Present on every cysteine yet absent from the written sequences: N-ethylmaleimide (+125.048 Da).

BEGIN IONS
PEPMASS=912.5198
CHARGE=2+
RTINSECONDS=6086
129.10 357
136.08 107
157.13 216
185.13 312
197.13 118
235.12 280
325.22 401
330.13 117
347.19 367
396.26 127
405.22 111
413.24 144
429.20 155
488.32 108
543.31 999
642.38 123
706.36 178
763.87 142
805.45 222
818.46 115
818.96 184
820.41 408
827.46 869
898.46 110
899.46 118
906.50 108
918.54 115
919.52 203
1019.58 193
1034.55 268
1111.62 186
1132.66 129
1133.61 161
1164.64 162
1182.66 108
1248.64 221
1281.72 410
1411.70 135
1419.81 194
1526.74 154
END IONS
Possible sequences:
1. VAPHSSIILTYVPVKAE, 0.99
Mods: none | Calculated mass: 1823.0193 Da | Mass error: +3.2 ppm | Share of listed intensity explained: 60% | Bonds covered: 9 of 16 | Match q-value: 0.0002 | From protein: alpha-glucosidase (CD98hc, A0A0B4KGE4) | Position in protein: 613-629 | Taxon: Drosophila melanogaster | Measured neutral mass: 1823.025 Da | Stretches of unproven order: V1-A2, P3-H4, S5-I7, P13-V14, K15-E17
Peak labels:
mz,ion
543.31,y5
827.46,y15²⁺
1281.72,b12
325.22,internal-PVK
347.19,y3
235.12,internal-PH
805.45,b8
1419.81,y13
1019.58,b10
818.96,y15-H2O²⁺ M+1
1164.64,b11-H2O
1132.66,y10
396.26,internal-PVKA
642.38,y6
197.13,internal-VP
918.54,b9
818.46,y15-H2O²⁺
405.22,b4
1182.66,b11
906.50,y8
136.08,Imm-Y
Probably mixed in: AILDYDVDSTKDIISR/2 at m/z 912.48, with b2 185.13, b4 413.24, y4 488.32, y8 919.52, y9 1034.55, y10 1133.61, y11 1248.64, y12 1411.70, y13 1526.74

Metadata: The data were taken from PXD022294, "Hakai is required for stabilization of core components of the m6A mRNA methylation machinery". Material from Drosophila melanogaster was analysed. Recorded for this sample: strain: S2R+; material: cells; silac mix: Hakai knockdown (heavy) vs lacZ control knockdown (light), forward. The enzyme used for digestion was trypsin. Note that the data were acquired on Q Exactive Plus with HCD fragmentation.